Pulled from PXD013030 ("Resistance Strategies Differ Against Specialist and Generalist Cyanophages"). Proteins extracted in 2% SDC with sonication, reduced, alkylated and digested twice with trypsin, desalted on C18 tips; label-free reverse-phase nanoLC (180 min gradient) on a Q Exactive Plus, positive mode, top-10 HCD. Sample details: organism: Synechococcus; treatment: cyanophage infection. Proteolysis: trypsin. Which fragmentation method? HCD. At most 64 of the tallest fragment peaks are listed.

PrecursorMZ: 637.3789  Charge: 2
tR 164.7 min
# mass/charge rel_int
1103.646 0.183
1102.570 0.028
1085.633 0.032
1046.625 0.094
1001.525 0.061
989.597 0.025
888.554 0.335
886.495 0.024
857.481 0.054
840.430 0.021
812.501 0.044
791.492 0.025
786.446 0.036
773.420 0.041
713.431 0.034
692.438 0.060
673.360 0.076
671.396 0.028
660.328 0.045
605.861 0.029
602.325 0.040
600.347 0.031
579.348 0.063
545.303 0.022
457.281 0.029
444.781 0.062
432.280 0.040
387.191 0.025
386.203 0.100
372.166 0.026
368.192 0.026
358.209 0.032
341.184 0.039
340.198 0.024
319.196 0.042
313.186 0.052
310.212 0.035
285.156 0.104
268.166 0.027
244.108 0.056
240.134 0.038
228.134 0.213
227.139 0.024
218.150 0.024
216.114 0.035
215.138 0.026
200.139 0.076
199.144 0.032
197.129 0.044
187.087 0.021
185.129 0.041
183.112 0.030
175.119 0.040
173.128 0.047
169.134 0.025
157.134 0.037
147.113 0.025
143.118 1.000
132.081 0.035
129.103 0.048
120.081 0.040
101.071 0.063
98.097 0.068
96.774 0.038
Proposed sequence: (cam)-LGGTPVIFLTAK, probability 0.85
Chemical formula: C60H100N14O16
Precursor error: -0.7 ppm
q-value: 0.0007
Residues whose order the peaks leave open: P5-V6
Annotation: 147.113 [y_1], 218.150 [y_2], 319.196 [y_3], 432.280 [y_4], 579.348 [y_5], 692.438 [y_6], 888.554 [y_8], 444.781 [y_8++], 989.597 [y_9], 1046.625 [y_10], 1103.646 [y_11], 228.134 [b_2], 285.156 [b_3], 386.203 [b_4], 129.103 [y_1-H2O], 1085.633 [y_11-H2O], 368.192 [b_4-H2O], 143.118 [a_1], 200.139 [a_2], 358.209 [a_4], 169.134 [internal PV-CO], 197.129 [internal PV], 215.138 [internal LT], 310.212 [internal PVI], 457.281 [internal PVIF], 120.081 [Imm-F]